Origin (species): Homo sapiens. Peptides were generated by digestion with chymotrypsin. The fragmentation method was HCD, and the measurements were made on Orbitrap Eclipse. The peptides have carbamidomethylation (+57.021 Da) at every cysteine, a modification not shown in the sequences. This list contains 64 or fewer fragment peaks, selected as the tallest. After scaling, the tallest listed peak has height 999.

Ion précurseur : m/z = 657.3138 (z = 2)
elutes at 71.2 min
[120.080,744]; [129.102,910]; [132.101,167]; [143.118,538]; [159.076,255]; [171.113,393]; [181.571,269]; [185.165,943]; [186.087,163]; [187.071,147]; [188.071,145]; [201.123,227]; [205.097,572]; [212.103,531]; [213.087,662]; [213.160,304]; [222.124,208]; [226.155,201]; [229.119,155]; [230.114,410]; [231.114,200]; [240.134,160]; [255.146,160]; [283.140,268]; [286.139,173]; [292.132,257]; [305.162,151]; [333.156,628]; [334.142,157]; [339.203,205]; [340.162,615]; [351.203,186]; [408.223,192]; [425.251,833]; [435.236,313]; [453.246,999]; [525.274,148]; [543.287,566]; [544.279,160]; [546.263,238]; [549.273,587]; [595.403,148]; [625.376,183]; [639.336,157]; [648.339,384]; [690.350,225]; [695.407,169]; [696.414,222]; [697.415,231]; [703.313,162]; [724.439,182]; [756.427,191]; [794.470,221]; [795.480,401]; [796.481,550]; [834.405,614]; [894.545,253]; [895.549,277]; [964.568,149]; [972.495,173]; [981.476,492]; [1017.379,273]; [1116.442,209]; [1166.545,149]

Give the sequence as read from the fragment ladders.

Neutral precursor mass: 1312.613 Da, from m/z 657.3138 at charge 2+.

We read the y series from the C-terminus, starting from water plus a proton (19.018):
y1 132.101: +113.083 = L/I
y2 292.132: +160.031 = C(+57.02)
y4 549.273: +257.141 = possibly E + K, or R + T
y5 648.339: +99.066 = V
y ion 834.405: +186.066 = possibly W, or A + D, or E + G
y ion 981.476: +147.071 = F
y ion 1166.545: +185.069 = possibly A + N, or G + Q
MH+ - last y ion: 147.08 = F

b series read N-terminus first; origin at a proton (1.007):
b2 205.097: +204.090 = possibly F + G
b3 333.156: +128.059 = Q

From b 205.097, y 1166.545 and the neutral mass: 57.01 = G

Putting the steps together: FGQF(186.066 Da)V(257.141 Da)CL. This is not a full sequence. I and L are not distinguished.

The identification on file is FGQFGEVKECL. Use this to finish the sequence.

GE weighs 186.064, for the gap of 186.066.
KE weighs 257.138, for the gap of 257.141.
The peptide's calculated mass is 1312.612 Da.

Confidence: almost certain
Matched peaks:
120.080: imm. F
132.101: y1+
205.097: b2+
286.139: int GEV
292.132: y2+
305.162: a3+
333.156: b3+
334.142: int FGE
546.263: y9-H2O++
549.273: y4+
648.339: y5+
834.405: y7+
981.476: y8+
1166.545: y10+